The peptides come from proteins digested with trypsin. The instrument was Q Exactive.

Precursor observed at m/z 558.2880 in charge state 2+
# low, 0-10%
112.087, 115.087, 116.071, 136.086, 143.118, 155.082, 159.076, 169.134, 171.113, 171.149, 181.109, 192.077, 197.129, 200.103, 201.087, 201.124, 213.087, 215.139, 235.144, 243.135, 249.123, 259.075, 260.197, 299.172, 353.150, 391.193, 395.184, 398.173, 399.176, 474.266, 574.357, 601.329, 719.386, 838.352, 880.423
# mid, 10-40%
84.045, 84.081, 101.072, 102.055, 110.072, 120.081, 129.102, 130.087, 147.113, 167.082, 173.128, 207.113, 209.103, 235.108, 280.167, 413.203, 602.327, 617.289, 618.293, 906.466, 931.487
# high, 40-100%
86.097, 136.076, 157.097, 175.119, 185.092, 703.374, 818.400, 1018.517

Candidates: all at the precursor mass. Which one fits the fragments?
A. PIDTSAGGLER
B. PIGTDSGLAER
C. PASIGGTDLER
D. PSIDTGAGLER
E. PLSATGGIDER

Candidate D: PSIDTGAGLER.

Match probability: 99%
Ion assignments: y1 175.119, y4 474.266, y6 602.327, y7 703.374, y8 818.400, y9 931.487, y10 1018.517, b2 185.092, b4 413.203, b2-H2O 167.082, b3-H2O 280.167, a2 157.097, GL-CO internal 143.118, TG internal 159.076, GL internal 171.113, SI-CO internal 173.128, SI internal 201.124, LE-CO internal 215.139, LE internal 243.135, GAGL internal 299.172, imm(E-H2O) 84.045, imm(L/I) 86.097, imm(E) 102.055, imm(R-NH3) 112.087